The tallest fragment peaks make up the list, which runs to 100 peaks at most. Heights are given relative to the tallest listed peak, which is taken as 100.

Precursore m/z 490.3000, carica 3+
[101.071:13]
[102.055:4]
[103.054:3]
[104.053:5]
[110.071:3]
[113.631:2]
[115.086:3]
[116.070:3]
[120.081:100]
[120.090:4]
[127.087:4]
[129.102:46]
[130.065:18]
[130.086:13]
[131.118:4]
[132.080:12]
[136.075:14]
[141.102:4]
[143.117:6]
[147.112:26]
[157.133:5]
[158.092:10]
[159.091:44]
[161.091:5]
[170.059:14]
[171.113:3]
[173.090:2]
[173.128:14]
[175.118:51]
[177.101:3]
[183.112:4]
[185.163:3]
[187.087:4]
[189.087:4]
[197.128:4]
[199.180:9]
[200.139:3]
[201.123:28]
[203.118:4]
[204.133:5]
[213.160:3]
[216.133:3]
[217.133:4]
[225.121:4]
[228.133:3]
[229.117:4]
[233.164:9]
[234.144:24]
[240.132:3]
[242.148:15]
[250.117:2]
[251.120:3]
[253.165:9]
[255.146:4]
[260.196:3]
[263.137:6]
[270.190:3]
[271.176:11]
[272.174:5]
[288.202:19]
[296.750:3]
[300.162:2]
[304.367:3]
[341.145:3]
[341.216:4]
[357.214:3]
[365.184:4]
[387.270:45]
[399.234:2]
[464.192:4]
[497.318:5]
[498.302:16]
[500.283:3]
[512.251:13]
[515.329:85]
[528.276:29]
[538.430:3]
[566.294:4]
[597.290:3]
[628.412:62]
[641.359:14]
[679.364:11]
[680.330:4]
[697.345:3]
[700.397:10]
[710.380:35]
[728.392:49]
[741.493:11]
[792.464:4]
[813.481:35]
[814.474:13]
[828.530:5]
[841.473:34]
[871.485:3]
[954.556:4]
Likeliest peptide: IREEISILQVLR
Conf.: 99%
Chemical formula: C65H117N19O19; Theoretical neutral mass: 1467.8773 Da; Precursor mass error: +0.6 ppm; Protein match: Protein kinase domain-containing protein (PCOR1329_LOCUS14162, A0ABN9QQX5); Protein positions: 376-387; Residues whose order the peaks leave open: I1-R2
What each peak is: y1+ at 175.12, y2+ at 288.20, y3+ at 387.27, y4+ at 515.33, y5+ at 628.41, y6+ at 741.49, y7+ at 828.53, b2+ at 270.19, b3+ at 399.23, b4+ at 528.28, b5+ at 641.36, b6+ at 728.39, b7+ at 841.47, b8+ at 954.56, y1-NH3+ at 158.09, y2-NH3+ at 271.18, y4-H2O+ at 497.32, y4-NH3+ at 498.30, b2-NH3+ at 253.17, b2-NH3++ at 127.09, b6-H2O+ at 710.38, a4+ at 500.28, a6+ at 700.40, a7+ at 813.48, internal IS-CO at 173.13, internal IS-H2O at 183.11, internal VL-CO at 185.16, internal QV-CO at 200.14, internal IS at 201.12, internal VL at 213.16, internal QV at 228.13, internal LQ at 242.15, internal LQV at 341.22, immonium Q at 101.07, immonium E at 102.06

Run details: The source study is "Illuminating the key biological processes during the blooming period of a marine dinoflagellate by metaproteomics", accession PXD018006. In terms of species, the sample is from Prorocentrum donghaiense. Sample conditions: material: cells (field phytoplankton); setting: coastal sea, dinoflagellate bloom area; extract: tryptic peptides, high-pH reversed-phase fraction. Digestion of the proteins employed trypsin. Fragmentation: HCD; instrument: Q Exactive HF.